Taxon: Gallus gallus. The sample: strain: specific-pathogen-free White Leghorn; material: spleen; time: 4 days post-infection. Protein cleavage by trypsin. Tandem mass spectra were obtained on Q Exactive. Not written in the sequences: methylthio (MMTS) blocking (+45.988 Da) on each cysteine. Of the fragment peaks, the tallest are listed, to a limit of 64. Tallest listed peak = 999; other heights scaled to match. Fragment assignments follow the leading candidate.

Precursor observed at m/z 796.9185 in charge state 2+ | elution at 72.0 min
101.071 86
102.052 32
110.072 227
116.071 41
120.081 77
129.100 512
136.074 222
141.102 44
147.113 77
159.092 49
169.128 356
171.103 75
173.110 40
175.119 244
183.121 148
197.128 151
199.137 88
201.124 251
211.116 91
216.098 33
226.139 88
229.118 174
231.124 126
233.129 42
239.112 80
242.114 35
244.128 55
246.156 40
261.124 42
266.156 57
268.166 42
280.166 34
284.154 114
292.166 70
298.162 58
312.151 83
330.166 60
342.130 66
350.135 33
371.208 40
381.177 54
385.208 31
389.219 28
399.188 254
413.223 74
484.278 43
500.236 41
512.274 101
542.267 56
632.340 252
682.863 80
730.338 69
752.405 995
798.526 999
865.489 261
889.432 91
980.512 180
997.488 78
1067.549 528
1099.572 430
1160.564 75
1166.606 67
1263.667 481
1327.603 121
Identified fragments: {"175.12": "y1", "413.22": "y3", "542.27": "y4", "752.41": "y6", "865.49": "y7", "980.51": "y8", "1067.55": "y9", "1166.61": "y10", "1263.67": "y11", "632.34": "y11(2+)", "682.86": "y12(2+)", "229.12": "b2", "330.17": "b3", "312.15": "b3-18", "201.12": "a2", "197.13": "int PV", "239.11": "int TH", "385.21": "int TPVS", "399.19": "int PVSD", "512.27": "int PVSDI", "110.07": "immonium H"}
Best candidate: EVTPVSDIPIETHR
Chance of being right: 99%
Monoisotopic mass: 1591.8206 Da | Explained intensity: 48% | Backbone bonds with an ion: 10 of 13 | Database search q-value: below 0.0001 | Organism: Gallus gallus | Order not shown by the fragments: E1-V2, P9-I10, T12-H13